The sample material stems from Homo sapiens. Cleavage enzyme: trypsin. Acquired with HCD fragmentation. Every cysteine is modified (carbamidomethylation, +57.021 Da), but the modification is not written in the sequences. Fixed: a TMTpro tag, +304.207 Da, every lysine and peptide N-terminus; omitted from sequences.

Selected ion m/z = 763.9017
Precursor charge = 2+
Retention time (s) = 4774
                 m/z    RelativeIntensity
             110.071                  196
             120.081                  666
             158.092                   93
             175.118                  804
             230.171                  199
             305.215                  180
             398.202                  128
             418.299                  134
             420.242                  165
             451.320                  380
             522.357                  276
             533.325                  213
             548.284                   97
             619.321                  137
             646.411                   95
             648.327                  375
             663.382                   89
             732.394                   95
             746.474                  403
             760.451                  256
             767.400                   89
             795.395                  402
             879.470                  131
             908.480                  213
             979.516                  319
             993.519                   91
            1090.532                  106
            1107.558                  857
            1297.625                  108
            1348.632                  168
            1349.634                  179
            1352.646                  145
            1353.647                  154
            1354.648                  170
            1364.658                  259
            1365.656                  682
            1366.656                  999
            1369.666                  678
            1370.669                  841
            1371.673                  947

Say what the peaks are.
y1+ +R 175.118
y4+ +MLE 548.284
y5+ +A 619.321
y7+ +FL 879.470
y8+ +N 993.519
y9+ +N 1107.558
b1+ +D 420.242
b3+ +NN 648.327
b4+ +F 795.395
b5+ +L 908.480
b6+ +A 979.516
y1-NH3+ 158.092
y9-NH3+ 1090.532
a4+ 767.400
immonium F 120.081
whole tag 305.215

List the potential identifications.
DNNFLAMLER
Probability: 99%
Alternatives: none found

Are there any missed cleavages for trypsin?
Count: 0.

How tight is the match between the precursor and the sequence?
The deviation from the calculated m/z of 763.9015 is +0.3 ppm.

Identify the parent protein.
Protein N-lysine methyltransferase METTL21A (METTL21A, Q8WXB1), residues 180 to 189.